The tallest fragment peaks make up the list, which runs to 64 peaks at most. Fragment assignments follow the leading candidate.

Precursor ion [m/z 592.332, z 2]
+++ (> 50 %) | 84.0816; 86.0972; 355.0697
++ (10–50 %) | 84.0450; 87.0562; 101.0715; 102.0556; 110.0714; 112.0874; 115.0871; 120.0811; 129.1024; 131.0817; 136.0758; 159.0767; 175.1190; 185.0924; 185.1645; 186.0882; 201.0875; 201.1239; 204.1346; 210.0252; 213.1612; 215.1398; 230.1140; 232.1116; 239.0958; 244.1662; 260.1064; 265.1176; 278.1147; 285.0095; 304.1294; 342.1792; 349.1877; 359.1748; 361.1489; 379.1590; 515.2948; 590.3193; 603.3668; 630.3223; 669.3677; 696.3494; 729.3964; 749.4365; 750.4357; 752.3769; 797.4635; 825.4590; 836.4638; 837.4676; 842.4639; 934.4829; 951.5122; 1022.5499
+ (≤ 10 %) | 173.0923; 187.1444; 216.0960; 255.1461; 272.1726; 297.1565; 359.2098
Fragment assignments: y1 +R = 175.1190; y3 +PS = 359.2098; y5 +GV = 515.2948; y6 +D = 630.3223; y7 +V = 729.3964; y8 +L = 842.4639; b2 +AN = 186.0882; b6 = 669.3677; b8 +GV = 825.4590; y3-NH3 = 342.1792; a8 = 797.4635; L/I immonium = 86.0972; N immonium = 87.0562; R-NH3 immonium = 112.0874
Hits:
1. ANRLVDGVPSR (confidence 98%)
PTMs: none | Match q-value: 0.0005 | Precursor neutral mass: 1182.649 Da

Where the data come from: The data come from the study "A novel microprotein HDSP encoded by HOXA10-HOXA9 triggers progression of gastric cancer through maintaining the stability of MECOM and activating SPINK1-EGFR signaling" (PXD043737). Sample species: Homo sapiens. The proteins underwent trypsin digestion. The measurements used Q Exactive HF as the mass spectrometer and HCD for fragmentation.